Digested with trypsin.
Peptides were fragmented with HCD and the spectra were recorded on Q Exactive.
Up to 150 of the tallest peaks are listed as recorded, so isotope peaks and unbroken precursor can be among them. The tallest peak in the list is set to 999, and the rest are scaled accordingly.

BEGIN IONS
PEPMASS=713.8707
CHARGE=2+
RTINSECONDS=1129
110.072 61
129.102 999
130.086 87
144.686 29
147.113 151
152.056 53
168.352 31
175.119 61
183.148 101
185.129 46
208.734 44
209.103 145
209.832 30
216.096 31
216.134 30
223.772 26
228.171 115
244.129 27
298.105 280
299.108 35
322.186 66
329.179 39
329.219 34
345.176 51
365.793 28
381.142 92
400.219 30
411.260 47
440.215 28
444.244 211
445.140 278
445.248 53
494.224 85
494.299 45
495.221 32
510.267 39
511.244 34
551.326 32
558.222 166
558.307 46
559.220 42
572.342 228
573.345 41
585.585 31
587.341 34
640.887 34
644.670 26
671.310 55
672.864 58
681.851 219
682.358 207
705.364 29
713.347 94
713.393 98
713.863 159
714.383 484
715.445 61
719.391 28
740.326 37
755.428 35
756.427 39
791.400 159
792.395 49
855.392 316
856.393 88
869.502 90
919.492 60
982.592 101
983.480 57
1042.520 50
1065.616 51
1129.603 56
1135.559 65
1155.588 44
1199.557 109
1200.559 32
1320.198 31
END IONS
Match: KVTDKPSLLM(ox)C(triox)K (prob. 0.90)
Modified residues: oxidation on M10 and trioxidation on C11; Elemental formula: C59H107N15O21S2; Monoisotopic mass: 1425.7207 Da; Precursor mass error: +4.3 ppm; Cleavages seen: 9 of 11; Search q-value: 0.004; Order taken from the database: K1-V2, P6-S7
Matched peaks: 129.10 (y1-H2O), 130.09 (y1-NH3), 147.11 (y1), 216.13 (internal DK-CO), 228.17 (b2), 244.13 (internal DK), 298.11 (y2), 299.11 (y2 13C), 329.22 (b3), 345.18 (internal TDK), 381.14 (y3-CH4SO), 411.26 (internal PSLL), 444.24 (b4), 445.14 (y3), 445.25 (b4 13C), 494.22 (y4-CH4SO), 558.22 (y4), 572.34 (b5), 573.35 (b5 13C), 671.31 (y5), 705.36 (precursor-NH3^2), 713.86 (precursor^2), 740.33 (y6-H2O), 756.43 (b7), 791.40 (y7-CH4SO), 855.39 (y7), 856.39 (y7 13C), 869.50 (b8), 919.49 (y8-CH4SO), 982.59 (b9), 983.48 (y8), 1135.56 (y10-CH4SO), 1199.56 (y10), 1200.56 (y10 13C)